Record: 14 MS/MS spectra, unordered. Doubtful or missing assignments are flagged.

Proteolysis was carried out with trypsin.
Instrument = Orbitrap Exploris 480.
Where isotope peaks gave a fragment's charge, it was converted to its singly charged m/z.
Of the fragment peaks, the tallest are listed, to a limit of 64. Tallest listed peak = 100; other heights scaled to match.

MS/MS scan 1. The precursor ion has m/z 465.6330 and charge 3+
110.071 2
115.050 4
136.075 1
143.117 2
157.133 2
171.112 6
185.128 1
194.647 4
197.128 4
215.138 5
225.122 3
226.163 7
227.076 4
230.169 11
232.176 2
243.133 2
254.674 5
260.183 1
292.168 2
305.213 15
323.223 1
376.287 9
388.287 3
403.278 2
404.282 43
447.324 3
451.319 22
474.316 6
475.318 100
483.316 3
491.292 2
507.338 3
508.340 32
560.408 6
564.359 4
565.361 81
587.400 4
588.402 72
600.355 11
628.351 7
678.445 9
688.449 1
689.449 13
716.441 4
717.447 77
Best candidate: (+304.21)-VALELGGK(+304.21), 99%
Interpreted peaks:
475.318 → b2
565.361 → y3
717.447 → b4
588.402 → b3
404.282 → b1
508.340 → y2
451.319 → y1
305.213 → intact tag
689.449 → a4
376.287 → a1
678.445 → y4
226.163 → y1++
560.408 → a3
171.112 → int(LG)
254.674 → y2++
215.138 → int(LE-CO)
115.050 → int(GG)
447.324 → a2
225.122 → int(LE-H2O)
143.117 → int(LG-CO)
243.133 → int(LE)
157.133 → int(AL-CO)
185.128 → int(AL)

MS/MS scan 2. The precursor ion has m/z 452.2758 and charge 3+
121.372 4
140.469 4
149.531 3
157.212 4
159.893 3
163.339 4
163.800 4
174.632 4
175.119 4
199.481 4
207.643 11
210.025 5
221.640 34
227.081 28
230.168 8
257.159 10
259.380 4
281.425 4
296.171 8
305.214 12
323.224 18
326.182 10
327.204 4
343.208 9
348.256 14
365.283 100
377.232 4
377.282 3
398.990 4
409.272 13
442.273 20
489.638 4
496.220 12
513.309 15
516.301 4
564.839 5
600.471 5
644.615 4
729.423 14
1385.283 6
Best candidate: (+304.21)-HAISTVVPAR, 95%
Interpreted peaks:
221.640 → b1++
442.273 → b1
513.309 → b2
729.423 → y7
305.214 → intact tag
326.182 → y3-NH3
257.159 → b2++
343.208 → y3
175.119 → y1

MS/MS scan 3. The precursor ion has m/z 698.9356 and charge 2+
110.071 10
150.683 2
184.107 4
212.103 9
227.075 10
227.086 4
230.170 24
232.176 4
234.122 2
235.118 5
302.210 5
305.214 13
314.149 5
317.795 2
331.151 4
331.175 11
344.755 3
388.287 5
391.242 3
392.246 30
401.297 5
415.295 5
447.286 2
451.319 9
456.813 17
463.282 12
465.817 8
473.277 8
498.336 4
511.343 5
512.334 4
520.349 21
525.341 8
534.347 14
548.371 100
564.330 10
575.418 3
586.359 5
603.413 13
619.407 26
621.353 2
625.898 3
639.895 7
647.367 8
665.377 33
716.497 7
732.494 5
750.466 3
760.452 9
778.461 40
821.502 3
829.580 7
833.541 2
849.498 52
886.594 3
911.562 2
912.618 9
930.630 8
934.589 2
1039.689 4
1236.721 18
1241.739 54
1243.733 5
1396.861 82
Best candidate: (+304.21)-SATTLAPK(+304.21), 99%
Interpreted peaks:
548.371 → y2
1396.861 → p
849.498 → b6
778.461 → b5
665.377 → b4
392.246 → b1
619.407 → y3
305.214 → intact tag
463.282 → b2
564.330 → b3
451.319 → y1
760.452 → b5-H2O
647.367 → b4-H2O
732.494 → y4
821.502 → a6
750.466 → a5
934.589 → y6
833.541 → y5

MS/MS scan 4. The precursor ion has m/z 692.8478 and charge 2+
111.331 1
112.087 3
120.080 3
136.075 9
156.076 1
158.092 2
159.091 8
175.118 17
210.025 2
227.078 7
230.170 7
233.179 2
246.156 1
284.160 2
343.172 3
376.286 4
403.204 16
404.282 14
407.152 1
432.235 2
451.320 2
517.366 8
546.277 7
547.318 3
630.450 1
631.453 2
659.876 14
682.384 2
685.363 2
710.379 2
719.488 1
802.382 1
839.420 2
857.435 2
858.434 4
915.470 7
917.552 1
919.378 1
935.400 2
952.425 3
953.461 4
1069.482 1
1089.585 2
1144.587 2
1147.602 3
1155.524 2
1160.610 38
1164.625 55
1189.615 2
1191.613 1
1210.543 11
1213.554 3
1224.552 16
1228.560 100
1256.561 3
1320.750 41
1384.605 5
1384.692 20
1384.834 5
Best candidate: (+304.21)-QNYENWAR, 90%
Interpreted peaks:
1384.692 → p
175.118 → y1
136.075 → Imm-Y
159.091 → Imm-W
546.277 → y4
953.461 → b5
547.318 → b2
952.425 → y7
112.087 → Imm-R-NH3
935.400 → y7-NH3
158.092 → y1-NH3
839.420 → b4
710.379 → b3
432.235 → y3
682.384 → a3
246.156 → y2

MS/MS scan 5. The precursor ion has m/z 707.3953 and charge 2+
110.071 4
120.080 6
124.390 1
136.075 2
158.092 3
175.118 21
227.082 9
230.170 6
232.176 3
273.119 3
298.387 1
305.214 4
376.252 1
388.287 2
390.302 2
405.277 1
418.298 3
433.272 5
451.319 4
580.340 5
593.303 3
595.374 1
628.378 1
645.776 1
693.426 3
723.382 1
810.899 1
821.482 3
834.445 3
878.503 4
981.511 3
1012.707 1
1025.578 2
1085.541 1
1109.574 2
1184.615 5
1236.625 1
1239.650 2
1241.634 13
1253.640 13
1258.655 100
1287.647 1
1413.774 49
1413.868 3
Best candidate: (+304.21)-QFLQGFVDR, 99%
Interpreted peaks:
1413.774 → p
175.118 → y1
120.080 → Imm-F
580.340 → b2
433.272 → b1
305.214 → intact tag
878.503 → b5
981.511 → y8
158.092 → y1-NH3
821.482 → b4
693.426 → b3
834.445 → y7
593.303 → y5
273.119 → y2-NH3
1025.578 → b6
405.277 → a1

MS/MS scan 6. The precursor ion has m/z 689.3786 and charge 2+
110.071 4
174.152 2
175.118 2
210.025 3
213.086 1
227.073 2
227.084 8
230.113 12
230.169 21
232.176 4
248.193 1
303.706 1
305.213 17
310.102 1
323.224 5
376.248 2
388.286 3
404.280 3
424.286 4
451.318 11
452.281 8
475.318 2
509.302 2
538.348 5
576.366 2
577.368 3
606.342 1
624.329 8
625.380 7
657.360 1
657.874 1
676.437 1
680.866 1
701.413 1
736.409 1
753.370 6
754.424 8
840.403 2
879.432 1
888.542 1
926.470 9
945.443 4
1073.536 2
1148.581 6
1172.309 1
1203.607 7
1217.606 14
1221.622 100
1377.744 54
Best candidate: (+304.21)-FGDESSK(+304.21), 99%
Interpreted peaks:
1377.744 → p
305.213 → intact tag
451.318 → y1
926.470 → y6
624.329 → b3
754.424 → y4
452.281 → b1
625.380 → y3
753.370 → b4
538.348 → y2
424.286 → a1
509.302 → b2
840.403 → b5
736.409 → y4-H2O
680.866 → p-NH3++

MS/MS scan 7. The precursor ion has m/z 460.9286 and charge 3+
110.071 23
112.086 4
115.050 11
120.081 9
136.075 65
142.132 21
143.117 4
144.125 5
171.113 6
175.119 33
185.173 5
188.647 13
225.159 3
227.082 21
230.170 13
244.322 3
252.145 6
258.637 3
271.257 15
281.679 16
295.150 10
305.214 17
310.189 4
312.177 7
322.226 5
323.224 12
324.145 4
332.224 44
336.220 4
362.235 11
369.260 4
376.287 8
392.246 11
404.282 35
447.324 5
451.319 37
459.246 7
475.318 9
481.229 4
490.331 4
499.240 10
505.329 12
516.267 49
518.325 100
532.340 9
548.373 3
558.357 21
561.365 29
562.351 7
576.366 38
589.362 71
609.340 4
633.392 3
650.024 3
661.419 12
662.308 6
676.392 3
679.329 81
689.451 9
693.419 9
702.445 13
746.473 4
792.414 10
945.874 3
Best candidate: (+304.21)-VNALYGFHR, 99%
Interpreted peaks:
518.325 → b2
679.329 → y5
589.362 → b3
136.075 → Imm-Y
516.267 → y4
404.282 → b1
175.119 → y1
561.365 → a3
110.071 → Imm-H
305.214 → intact tag
702.445 → b4
499.240 → y4-NH3
792.414 → y6
295.150 → y2-NH3
120.081 → Imm-F
376.287 → a1
312.177 → y2
459.246 → y3
662.308 → y5-NH3
112.086 → Imm-R-NH3
490.331 → a2
258.637 → y4++

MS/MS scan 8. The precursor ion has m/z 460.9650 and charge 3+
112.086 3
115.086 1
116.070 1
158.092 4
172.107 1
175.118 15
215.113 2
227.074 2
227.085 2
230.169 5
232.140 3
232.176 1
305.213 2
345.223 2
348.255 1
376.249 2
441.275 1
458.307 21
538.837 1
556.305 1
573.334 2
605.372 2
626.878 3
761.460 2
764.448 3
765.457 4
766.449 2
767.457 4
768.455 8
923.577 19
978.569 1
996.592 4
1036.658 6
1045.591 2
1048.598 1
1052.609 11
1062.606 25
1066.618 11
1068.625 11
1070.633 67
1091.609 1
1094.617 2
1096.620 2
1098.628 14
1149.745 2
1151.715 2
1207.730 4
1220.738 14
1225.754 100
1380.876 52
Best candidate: (+304.21)-AK(+304.21)DIIGR, 50%; or (+304.21)-AK(+304.21)DLLGR, 50%
Leucine and isoleucine cannot be told apart here.
Interpreted peaks (first sequence):
1380.876 → p
458.307 → y4
923.577 → b3
175.118 → y1
1036.658 → b4
158.092 → y1-NH3
232.140 → y2
112.086 → Imm-R-NH3
305.213 → intact tag
376.249 → b1
215.113 → y2-NH3
345.223 → y3
1149.745 → b5
573.334 → y5
348.255 → a1
441.275 → y4-NH3
556.305 → y5-NH3

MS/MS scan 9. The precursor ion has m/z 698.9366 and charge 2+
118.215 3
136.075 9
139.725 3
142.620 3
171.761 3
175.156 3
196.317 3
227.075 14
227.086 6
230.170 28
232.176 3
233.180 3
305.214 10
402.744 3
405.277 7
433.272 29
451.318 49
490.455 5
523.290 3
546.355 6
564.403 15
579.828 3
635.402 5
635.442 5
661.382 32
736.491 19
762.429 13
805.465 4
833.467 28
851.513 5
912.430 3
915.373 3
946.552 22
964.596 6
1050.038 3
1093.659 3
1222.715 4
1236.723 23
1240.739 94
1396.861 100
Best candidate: (+304.21)-QLDTAIK(+304.21), 98%
Interpreted peaks:
1396.861 → p
451.318 → y1
661.382 → b3
433.272 → b1
833.467 → b5
946.552 → b6
736.491 → y4
564.403 → y2
762.429 → b4
305.214 → intact tag
405.277 → a1
546.355 → b2
964.596 → y6
851.513 → y5
635.442 → y3

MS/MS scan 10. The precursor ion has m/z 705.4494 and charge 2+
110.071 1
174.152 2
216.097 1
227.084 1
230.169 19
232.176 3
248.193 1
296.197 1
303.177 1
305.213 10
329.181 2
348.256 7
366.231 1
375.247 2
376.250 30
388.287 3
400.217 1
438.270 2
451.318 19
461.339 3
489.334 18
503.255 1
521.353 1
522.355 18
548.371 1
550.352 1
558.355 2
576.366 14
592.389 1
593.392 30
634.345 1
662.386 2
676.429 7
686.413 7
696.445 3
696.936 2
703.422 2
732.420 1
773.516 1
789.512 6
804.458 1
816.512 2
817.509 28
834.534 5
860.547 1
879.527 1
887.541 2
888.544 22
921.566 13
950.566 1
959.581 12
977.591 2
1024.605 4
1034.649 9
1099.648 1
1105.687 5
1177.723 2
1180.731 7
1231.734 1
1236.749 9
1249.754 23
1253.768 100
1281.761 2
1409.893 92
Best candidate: (+304.21)-ALSQIAAK(+304.21), 98%
Interpreted peaks:
1409.893 → p
376.250 → b1
593.392 → y3
817.509 → b5
888.544 → b6
451.318 → y1
489.334 → b2
522.355 → y2
576.366 → b3
921.566 → y6
959.581 → b7
305.213 → intact tag
1034.649 → y7
348.256 → a1
686.413 → b4-H2O
789.512 → a5
834.534 → y5
461.339 → a2
696.445 → p-H2O++
558.355 → b3-H2O
329.181 → int(LSQ)
696.936 → p-NH3++
216.097 → int(SQ)
400.217 → int(SQIA)
548.371 → a3
860.547 → a6

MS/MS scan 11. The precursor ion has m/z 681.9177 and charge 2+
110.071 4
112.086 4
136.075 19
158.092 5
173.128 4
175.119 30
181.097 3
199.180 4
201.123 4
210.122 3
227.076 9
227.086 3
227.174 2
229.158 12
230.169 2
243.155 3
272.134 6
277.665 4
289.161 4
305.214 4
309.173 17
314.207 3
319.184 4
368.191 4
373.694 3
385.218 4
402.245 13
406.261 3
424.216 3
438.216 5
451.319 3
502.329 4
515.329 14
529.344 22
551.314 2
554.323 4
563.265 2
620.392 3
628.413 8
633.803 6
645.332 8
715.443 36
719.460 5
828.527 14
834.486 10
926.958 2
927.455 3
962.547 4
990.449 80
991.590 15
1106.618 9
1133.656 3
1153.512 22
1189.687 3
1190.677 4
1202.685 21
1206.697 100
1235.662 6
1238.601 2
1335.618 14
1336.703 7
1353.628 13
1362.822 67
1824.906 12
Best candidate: (+304.21)-TTLVDQLLR, 90%
Interpreted peaks:
1362.822 → p
175.119 → y1
529.344 → y4
834.486 → b5
719.460 → b4
158.092 → y1-NH3
112.086 → Imm-R-NH3
305.214 → intact tag
962.547 → b6
620.392 → b3
406.261 → b1

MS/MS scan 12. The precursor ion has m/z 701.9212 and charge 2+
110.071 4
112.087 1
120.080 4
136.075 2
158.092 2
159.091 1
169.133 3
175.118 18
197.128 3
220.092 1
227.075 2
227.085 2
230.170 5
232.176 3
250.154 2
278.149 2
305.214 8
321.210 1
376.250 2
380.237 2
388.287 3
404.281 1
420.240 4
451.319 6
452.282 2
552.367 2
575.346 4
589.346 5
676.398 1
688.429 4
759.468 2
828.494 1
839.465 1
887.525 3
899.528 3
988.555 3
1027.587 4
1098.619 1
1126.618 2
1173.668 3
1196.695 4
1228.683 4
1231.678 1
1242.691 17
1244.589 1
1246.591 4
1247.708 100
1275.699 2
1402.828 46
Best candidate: (+304.21)-AQALAQLVER, 90%
Interpreted peaks:
1402.828 → p
175.118 → y1
305.214 → intact tag
575.346 → b3
1027.587 → y9
688.429 → b4
899.528 → y8
887.525 → b6
376.250 → b1
759.468 → b5
158.092 → y1-NH3
112.087 → Imm-R-NH3
828.494 → y7

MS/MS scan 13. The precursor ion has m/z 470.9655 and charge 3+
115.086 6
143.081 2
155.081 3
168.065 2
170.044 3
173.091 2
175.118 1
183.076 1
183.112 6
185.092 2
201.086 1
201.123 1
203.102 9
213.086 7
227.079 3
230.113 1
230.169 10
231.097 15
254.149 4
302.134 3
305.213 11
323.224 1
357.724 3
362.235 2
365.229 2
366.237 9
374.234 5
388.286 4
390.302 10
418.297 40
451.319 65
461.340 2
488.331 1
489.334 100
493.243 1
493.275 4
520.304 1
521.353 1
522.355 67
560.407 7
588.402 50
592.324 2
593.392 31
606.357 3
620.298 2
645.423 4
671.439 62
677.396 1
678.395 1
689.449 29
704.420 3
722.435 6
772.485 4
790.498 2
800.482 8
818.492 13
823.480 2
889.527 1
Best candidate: (+304.21)-IAVTEAAK(+304.21), 99%
Interpreted peaks:
489.334 → b2
522.355 → y2
451.319 → y1
671.439 → b4-H2O
588.402 → b3
418.297 → b1
593.392 → y3
689.449 → b4
231.097 → int(TE)
818.492 → b5
305.213 → intact tag
390.302 → a1
203.102 → int(TE-CO)
800.482 → b5-H2O
213.086 → int(TE-H2O)
560.407 → a3
115.086 → int(AA-CO)
722.435 → y4
183.112 → int(VT-H2O)
704.420 → y4-H2O
302.134 → int(TEA)
173.091 → int(EA-CO)
143.081 → int(AA)
823.480 → y5
790.498 → a5
461.340 → a2
201.086 → int(EA)
889.527 → b6
201.123 → int(VT)
183.076 → int(EA-H2O)

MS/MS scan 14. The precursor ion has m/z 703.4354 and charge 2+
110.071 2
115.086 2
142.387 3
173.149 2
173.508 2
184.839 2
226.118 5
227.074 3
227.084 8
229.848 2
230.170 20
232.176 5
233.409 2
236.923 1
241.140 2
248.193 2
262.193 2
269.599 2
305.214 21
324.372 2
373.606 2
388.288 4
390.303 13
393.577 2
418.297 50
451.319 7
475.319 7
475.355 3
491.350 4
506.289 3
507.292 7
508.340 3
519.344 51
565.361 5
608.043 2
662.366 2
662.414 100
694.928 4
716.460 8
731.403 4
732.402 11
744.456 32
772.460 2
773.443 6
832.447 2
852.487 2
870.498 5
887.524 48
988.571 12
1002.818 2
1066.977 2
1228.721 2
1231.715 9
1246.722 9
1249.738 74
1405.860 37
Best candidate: (+304.21)-LTPQPNK(+304.21), 90%
Interpreted peaks:
662.414 → y3
519.344 → b2
418.297 → b1
887.524 → y5
1405.860 → p
744.456 → b4
305.214 → intact tag
390.303 → a1
988.571 → y6
716.460 → a4
451.319 → y1
773.443 → y4-NH3
226.118 → int(PQ)
565.361 → y2
870.498 → y5-NH3
491.350 → a2
694.928 → p-NH3++
772.460 → y4-H2O